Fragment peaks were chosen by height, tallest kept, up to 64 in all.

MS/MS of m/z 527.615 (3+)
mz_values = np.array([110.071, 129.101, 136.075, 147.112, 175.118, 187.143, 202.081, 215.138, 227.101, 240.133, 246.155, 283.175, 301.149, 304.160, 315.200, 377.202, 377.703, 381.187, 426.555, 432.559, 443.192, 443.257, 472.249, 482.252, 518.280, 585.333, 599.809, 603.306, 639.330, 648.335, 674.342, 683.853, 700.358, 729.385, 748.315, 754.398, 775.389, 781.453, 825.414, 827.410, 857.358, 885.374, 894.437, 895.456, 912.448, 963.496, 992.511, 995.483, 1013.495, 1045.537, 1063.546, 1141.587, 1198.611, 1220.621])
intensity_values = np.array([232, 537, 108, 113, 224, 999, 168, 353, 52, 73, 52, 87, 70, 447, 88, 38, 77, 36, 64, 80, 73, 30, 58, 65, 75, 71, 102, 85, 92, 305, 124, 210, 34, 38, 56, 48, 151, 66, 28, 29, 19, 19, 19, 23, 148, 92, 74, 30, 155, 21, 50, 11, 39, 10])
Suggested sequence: TIAPGKTHTAAIDER
Est. probability: 99%
Modified residues: none
Elemental formula: C67H113N21O23
Theoretical neutral mass: 1579.8318 Da
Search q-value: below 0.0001
Protein: Serine/threonine-protein kinase Nek9 (NEK9, Q8TD19)
Position in protein: 601-615
Taxon: Homo sapiens
Observed mass: 1579.823 Da
Residues whose order the peaks leave open: T1-I2, A11-D13
Assignments:
a2: 187.143
y2: 304.160
b2: 215.138
y12^2+: 648.335
Imm-H: 110.071
y1: 175.118
y13^2+: 683.853
y9: 1013.495
y7: 775.389
y8: 912.448
y6: 674.342
y11^2+: 599.809
y12-18^2+: 639.330
int PGK: 283.175
y5: 603.306
y12^3+: 432.559
y11: 1198.611
int HTAA: 381.187
y9-18: 995.483
y8-18: 894.437
y10: 1141.587

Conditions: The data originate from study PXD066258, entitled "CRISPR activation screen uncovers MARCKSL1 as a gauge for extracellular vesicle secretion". The sample under study is from Homo sapiens. Enzymatic digestion was performed using trypsin. The fragmentation method was HCD.